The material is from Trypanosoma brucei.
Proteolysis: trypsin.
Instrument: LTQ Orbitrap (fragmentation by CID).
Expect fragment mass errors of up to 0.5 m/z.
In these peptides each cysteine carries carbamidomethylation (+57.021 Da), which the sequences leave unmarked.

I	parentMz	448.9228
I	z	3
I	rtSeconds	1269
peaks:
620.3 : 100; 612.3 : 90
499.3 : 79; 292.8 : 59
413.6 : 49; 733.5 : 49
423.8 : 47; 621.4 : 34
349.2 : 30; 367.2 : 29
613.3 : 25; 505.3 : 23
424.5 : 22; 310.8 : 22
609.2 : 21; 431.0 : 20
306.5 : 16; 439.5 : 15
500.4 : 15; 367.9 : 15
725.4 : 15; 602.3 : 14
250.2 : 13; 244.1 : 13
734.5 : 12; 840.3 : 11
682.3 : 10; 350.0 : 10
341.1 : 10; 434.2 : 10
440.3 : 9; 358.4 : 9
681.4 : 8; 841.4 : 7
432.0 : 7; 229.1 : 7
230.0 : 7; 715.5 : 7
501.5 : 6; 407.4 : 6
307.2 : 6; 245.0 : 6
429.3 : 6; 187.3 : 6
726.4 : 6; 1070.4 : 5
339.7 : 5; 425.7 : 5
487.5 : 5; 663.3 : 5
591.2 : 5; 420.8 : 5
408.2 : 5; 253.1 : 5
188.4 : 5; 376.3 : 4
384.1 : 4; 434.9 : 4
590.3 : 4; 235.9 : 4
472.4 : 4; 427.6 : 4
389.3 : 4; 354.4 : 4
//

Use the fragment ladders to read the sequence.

Precursor at m/z 448.9228 and 3+, hence neutral mass 1343.747 Da.

y series read C-terminus first; origin at water plus a proton (19.018):
y? 376.3: +357.3 = an unresolved gap
y? 505.3: +129.0 = E
y? 620.3: +115.0 = D
y? 733.5: +113.2 = L/I
From the last y ion to the whole peptide (MH+): 611.3 = an unresolved gap

b series, N-terminal residue first, counted from a proton (1.007):
b? 384.1: +383.1 = an unresolved gap
b? 499.3: +115.2 = D
b? 612.3: +113.0 = L/I
b? 725.4: +113.1 = L/I
b? 1070.4: +345.0 = an unresolved gap
Final b -> MH+ less water: 256.3 = a mass that would fit K/Q + K/Q

The complement of y 376.3 lies 100.9 from b 1070.4: T

What the steps support is [gap 383.1]DLLDET[gap 256.3]; they leave the rest open. Each L may be isoleucine.

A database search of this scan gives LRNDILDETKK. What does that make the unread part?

The gap of 383.1 is LRN, calculated 383.228.
The gap of 256.3 is KK, calculated 256.190.
Total: 1343.741 Da calculated, 1343.747 Da from the precursor.

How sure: 0.99
Assignments: y3 (376.3); y4 (505.3); y5 (620.3); y5++ (310.8); y6 (733.5); y7++ (423.8); b3 (384.1); b4 (499.3); b4++ (250.2); b5 (612.3); b6 (725.4); b7++ (420.8); b9 (1070.4); y5-H2O (602.3); y6-H2O++ or y3-H2O (358.4); y6++ or b3-NH3 (367.2); b4 isotope (500.4); b5 isotope (613.3); y5 isotope (621.4); b6 isotope (726.4); y6 isotope (734.5)